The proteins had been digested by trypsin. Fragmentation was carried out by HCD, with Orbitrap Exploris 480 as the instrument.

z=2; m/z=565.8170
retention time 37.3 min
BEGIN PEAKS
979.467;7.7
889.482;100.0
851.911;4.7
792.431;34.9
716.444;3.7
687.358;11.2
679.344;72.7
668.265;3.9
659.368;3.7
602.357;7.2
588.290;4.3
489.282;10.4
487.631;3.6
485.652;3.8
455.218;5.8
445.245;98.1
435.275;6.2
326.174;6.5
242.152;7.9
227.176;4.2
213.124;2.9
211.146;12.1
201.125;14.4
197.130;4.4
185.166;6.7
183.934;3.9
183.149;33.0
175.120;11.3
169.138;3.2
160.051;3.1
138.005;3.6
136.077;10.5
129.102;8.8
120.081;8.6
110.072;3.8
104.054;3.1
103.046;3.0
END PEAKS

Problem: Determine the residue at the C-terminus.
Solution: That is arginine (R).

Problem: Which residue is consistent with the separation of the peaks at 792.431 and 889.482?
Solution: Observed 97.051, residue mass 97.053, matched to proline (P).

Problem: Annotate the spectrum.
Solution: 120.081: imm F, 175.120: y1, 183.149: internal LP-CO, 211.146: internal LP, 242.152: b3, 326.174: internal PID, 435.275: y3, 445.245: y7++, 455.218: internal PIDE, 679.344: y5, 792.431: y6, 889.482: y7

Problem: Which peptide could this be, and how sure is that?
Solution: AGLPIDELFR
Assignment confidence: 99%
Lower-ranked matches: none
Looks chimeric with: RGNPYVYELLSGLGR/3 at m/z 565.31, with 489.282: y5, 588.290: b5, 687.358: b6, 979.467: b8